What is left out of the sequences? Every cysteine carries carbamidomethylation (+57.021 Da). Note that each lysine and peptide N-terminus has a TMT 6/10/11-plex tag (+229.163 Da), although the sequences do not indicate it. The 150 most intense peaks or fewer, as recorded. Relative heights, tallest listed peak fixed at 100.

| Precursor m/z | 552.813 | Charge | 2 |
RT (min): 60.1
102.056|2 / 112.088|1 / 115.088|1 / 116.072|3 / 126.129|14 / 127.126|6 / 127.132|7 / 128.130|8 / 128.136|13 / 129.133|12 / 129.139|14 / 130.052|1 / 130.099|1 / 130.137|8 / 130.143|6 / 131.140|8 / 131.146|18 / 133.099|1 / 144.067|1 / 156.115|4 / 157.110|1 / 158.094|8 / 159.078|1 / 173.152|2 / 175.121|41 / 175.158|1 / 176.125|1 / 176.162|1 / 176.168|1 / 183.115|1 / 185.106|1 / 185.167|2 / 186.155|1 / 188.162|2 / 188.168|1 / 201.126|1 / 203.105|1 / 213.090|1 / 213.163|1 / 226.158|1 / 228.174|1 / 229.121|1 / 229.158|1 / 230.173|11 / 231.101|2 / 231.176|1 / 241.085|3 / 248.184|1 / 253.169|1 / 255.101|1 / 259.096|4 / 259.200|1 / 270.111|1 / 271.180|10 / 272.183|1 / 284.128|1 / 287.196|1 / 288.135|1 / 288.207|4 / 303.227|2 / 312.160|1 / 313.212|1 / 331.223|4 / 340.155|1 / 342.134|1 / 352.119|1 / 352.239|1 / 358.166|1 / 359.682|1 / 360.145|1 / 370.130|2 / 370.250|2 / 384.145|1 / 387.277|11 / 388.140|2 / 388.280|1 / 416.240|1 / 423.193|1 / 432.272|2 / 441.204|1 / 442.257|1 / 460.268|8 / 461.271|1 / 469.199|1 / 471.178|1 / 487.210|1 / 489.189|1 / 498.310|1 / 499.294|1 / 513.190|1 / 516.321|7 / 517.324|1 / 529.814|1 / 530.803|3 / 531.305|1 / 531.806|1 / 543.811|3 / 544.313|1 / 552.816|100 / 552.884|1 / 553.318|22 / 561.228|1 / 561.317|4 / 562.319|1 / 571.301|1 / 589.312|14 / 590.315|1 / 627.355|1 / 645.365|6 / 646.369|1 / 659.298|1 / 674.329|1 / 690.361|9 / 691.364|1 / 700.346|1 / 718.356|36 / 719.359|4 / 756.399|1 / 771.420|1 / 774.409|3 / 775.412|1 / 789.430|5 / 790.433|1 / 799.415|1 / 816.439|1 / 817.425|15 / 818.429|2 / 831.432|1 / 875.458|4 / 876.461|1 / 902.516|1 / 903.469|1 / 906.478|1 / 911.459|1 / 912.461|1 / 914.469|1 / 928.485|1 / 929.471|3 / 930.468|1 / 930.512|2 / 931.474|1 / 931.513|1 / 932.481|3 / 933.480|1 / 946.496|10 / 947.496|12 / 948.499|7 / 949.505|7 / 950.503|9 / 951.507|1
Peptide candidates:
1. TEEEVLR | 80%
2. TEEEVIR | 20%
Mass alone cannot separate the I and L versions.
Observed mass: 1103.611 Da
Interpreted peaks for the leading candidate: 102.056 = immonium E | 112.088 = immonium R-NH3 | 126.129 = reporter ion | 127.126 = reporter ion | 127.132 = reporter ion | 128.130 = reporter ion | 128.136 = reporter ion | 129.133 = reporter ion | 129.139 = reporter ion | 130.137 = reporter ion | 130.143 = reporter ion | 131.140 = reporter ion | 131.146 = reporter ion | 157.110 = y1-H2O | 158.094 = y1-NH3 | 175.121 = y1 | 176.125 = y1 iso1 | 185.167 = VL-CO internal | 201.126 = EV-CO internal | 213.163 = VL internal | 229.121 = EV internal | 230.173 = tag ion | 231.101 = EE-CO internal | 231.176 = tag ion iso1 | 241.085 = EE-H2O internal | 259.096 = EE internal | 271.180 = y2-NH3 | 272.183 = y2-NH3 iso1 | 288.207 = y2 | 303.227 = a1 | 331.223 = b1 | 340.155 = EEV-H2O internal | 358.166 = EEV internal | 370.130 = EEE-H2O internal | 370.250 = y3-NH3 | 387.277 = y3 | 388.140 = EEE internal | 388.280 = y3 iso1 | 432.272 = a2 | 442.257 = b2-H2O | 460.268 = b2 | 461.271 = b2 iso1 | 487.210 = EEEV internal | 498.310 = y4-H2O | 499.294 = y4-NH3 | 516.321 = y4 | 517.324 = y4 iso1 | 543.811 = parent-H2O++ | 544.313 = parent-H2O++ iso1 | 552.816 = parent++ | 553.318 = parent++ iso1 | 561.317 = a3 | 562.319 = a3 iso1 | 571.301 = b3-H2O | 589.312 = b3 | 590.315 = b3 iso1 | 627.355 = y5-H2O | 645.365 = y5 | 646.369 = y5 iso1 | 690.361 = a4 | 691.364 = a4 iso1 | 700.346 = b4-H2O | 718.356 = b4 | 719.359 = b4 iso1 | 756.399 = y6-H2O | 774.409 = y6 | 775.412 = y6 iso1 | 789.430 = a5 | 790.433 = a5 iso1 | 799.415 = b5-H2O | 817.425 = b5 | 818.429 = b5 iso1 | 902.516 = a6 | 930.512 = b6 | 931.513 = b6 iso1

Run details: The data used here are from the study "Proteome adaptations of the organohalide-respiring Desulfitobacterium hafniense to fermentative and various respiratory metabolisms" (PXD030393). Sample from Desulfitobacterium hafniense DCB-2. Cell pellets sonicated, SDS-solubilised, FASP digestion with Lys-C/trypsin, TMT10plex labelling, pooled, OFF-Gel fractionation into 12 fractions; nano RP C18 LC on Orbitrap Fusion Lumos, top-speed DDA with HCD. The sample: strain: DCB-2; material: cells; extract: OFF-Gel peptide fraction; fraction: 01. Digestion of the proteins employed trypsin. Setup: Orbitrap Fusion Lumos, HCD.